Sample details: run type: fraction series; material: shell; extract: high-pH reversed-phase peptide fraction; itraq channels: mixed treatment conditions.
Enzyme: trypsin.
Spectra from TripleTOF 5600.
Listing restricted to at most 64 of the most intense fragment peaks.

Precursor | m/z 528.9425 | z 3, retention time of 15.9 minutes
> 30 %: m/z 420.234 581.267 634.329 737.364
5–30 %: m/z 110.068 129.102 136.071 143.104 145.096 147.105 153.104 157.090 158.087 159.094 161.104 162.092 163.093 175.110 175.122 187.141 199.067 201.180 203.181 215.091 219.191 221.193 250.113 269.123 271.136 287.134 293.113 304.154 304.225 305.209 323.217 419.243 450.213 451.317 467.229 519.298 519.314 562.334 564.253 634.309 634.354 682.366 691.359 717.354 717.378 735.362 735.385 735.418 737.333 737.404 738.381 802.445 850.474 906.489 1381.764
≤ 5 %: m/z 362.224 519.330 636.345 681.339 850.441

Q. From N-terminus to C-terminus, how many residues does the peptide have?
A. Length: 11 residues.

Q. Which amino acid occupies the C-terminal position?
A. Arginine (R)

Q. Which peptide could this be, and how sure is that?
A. (+304.21)-DVDTLGVNYER (confidence 99%)

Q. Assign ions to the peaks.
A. 175.122 y1+, 467.229 y3+, 581.267 y4+, 737.364 y6+, 850.441 y7+, 420.234 b1+, 519.314 b2+, 634.329 b3+, 735.385 b4+, 287.134 y2-NH3+, 717.378 b4-H2O+

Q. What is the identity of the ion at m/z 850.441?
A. Ion: y7+. m/z: 850.441. Corresponds to the last 7 residues (LGVNYER), charge 1+.

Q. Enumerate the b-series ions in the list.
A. b1, b2, b3 and b4.

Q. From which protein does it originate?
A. glutamate--tRNA ligase (Ahy_A09g045063, A0A445BLF5), residues 862 to 872; number of other genes with the same peptide: 1.

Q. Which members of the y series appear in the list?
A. y1, y3, y4, y6 and y7.